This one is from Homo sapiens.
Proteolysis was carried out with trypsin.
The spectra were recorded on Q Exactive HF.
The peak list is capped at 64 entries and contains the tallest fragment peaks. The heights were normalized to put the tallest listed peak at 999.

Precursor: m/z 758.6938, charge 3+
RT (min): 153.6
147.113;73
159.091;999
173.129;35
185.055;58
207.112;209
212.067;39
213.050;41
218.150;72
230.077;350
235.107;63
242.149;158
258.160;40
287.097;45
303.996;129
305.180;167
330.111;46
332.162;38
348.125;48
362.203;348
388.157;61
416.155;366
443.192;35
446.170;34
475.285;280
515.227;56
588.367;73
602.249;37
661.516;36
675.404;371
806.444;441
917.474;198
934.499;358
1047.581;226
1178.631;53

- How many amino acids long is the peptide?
  Its length is 20 residues.

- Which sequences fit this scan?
  DNWVSFMDTMLQMSILGSAK (very strong, 99%)

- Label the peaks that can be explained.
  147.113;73 y1
159.091;999 immonium W
173.129;35 ?
185.055;58 ?
207.112;209 int SF-CO
212.067;39 b2-H2O
213.050;41 b2-NH3
218.150;72 y2
230.077;350 b2
235.107;63 int SF
242.149;158 int LQ
258.160;40 ?
287.097;45 ?
303.996;129 ?
305.180;167 y3
330.111;46 ?
332.162;38 int MSI
348.125;48 ?
362.203;348 y4
388.157;61 a3
416.155;366 b3
443.192;35 ?
446.170;34 ?
475.285;280 y5
515.227;56 b4
588.367;73 y6
602.249;37 b5
661.516;36 ?
675.404;371 y7
806.444;441 y8
917.474;198 y9-NH3
934.499;358 y9
1047.581;226 y10
1178.631;53 y11

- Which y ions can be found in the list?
  y1, y2, y3, y4, y5, y6, y7, y8, y9, y10 and y11.

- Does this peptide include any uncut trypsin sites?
  Missed cleavages: none.

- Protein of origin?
  Fatty acid synthase (FASN, P49327), residues 1024 to 1043.